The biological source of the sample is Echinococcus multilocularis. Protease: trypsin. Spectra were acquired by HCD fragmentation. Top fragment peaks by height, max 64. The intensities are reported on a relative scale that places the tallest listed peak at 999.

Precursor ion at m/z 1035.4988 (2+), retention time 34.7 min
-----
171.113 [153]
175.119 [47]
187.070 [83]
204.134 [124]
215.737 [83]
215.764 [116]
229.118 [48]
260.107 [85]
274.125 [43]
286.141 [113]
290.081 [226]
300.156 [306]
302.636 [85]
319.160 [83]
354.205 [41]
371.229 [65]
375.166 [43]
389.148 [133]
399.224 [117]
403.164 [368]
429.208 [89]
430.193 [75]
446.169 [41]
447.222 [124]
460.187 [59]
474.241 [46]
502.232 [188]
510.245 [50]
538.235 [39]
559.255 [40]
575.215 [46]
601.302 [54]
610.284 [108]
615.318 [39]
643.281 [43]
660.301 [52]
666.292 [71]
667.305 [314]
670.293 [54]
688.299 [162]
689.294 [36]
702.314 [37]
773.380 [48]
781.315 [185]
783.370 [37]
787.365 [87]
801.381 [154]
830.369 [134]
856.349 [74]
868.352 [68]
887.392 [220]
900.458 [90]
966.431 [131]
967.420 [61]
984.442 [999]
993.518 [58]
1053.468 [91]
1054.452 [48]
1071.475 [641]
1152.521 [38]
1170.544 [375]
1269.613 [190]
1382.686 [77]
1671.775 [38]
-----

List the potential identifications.
#1 LGEVC[+57.0215]ELVVSPGYGYQDGK (99%)

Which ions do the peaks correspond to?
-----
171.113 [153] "b2"
175.119 [47] "?"
187.070 [83] "int(GE)"
204.134 [124] "y2"
215.737 [83] "?"
215.764 [116] "?"
229.118 [48] "int(EV)"
260.107 [85] "int(VC[+57.0215])"
274.125 [43] "?"
286.141 [113] "int(GEV)"
290.081 [226] "int(C[+57.0215]E)"
300.156 [306] "b3"
302.636 [85] "?"
319.160 [83] "y3"
354.205 [41] "?"
371.229 [65] "a4"
375.166 [43] "int(PGYG)"
389.148 [133] "int(EVC[+57.0215])"
399.224 [117] "b4"
403.164 [368] "int(C[+57.0215]EL)"
429.208 [89] "y4-H2O"
430.193 [75] "y4-NH3"
446.169 [41] "int(GEVC[+57.0215])"
447.222 [124] "y4"
460.187 [59] "?"
474.241 [46] "?"
502.232 [188] "int(VC[+57.0215]EL)"
510.245 [50] "?"
538.235 [39] "?"
559.255 [40] "b5"
575.215 [46] "?"
601.302 [54] "?"
610.284 [108] "y5"
615.318 [39] "?"
643.281 [43] "?"
660.301 [52] "a6"
666.292 [71] "int(PGYGYQ)"
667.305 [314] "y6"
670.293 [54] "b6-H2O"
688.299 [162] "b6"
689.294 [36] "?"
702.314 [37] "?"
773.380 [48] "?"
781.315 [185] "?"
783.370 [37] "b7-H2O"
787.365 [87] "?"
801.381 [154] "b7"
830.369 [134] "y7"
856.349 [74] "?"
868.352 [68] "?"
887.392 [220] "y8"
900.458 [90] "b8"
966.431 [131] "y9-H2O"
967.420 [61] "y9-NH3"
984.442 [999] "y9"
993.518 [58] "?"
1053.468 [91] "y10-H2O"
1054.452 [48] "y10-NH3"
1071.475 [641] "y10"
1152.521 [38] "?"
1170.544 [375] "y11"
1269.613 [190] "y12"
1382.686 [77] "y13"
1671.775 [38] "y15"
-----

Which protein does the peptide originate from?
peptidylprolyl isomerase (EmuJ_001186200, A0A068XYL6), residues 91 to 109.

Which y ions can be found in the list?
y2, y3, y4, y5, y6, y7, y8, y9, y10, y11, y12, y13 and y15.